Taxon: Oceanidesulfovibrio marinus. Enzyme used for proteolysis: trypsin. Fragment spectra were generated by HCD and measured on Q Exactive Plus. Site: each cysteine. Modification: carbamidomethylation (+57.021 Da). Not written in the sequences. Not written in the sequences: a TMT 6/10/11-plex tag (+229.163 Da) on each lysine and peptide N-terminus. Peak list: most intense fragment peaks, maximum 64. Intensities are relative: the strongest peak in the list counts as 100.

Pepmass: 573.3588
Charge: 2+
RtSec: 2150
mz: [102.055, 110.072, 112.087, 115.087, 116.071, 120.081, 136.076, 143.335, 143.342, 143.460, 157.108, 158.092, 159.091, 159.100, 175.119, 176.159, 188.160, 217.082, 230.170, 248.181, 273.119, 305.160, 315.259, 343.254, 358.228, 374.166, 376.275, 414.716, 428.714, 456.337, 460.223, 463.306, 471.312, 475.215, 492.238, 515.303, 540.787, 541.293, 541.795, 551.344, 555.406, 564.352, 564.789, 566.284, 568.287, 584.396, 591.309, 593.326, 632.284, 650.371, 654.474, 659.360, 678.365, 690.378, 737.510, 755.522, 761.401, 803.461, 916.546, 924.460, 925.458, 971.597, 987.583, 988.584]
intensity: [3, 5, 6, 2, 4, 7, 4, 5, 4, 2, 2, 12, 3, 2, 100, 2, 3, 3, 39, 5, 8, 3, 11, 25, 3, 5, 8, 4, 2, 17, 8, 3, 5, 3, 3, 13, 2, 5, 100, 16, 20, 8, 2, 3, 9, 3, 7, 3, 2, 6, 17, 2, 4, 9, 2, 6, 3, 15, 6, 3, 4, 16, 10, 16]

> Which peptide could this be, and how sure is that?
LLVVTTDR
Probability: 99%

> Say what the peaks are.
175.12 y1, 492.24 y4, 591.31 y5, 690.38 y6, 803.46 y7, 343.25 b1, 456.34 b2, 555.41 b3, 654.47 b4, 755.52 b5, 971.60 b7, 157.11 y1-H2O, 158.09 y1-NH3, 273.12 y2-NH3, 374.17 y3-NH3, 475.22 y4-NH3, 737.51 b5-H2O, 315.26 a1, 564.35 parent-H2O^2+, 217.08 internal-TD, 112.09 imm(R-NH3), 230.17 intact tag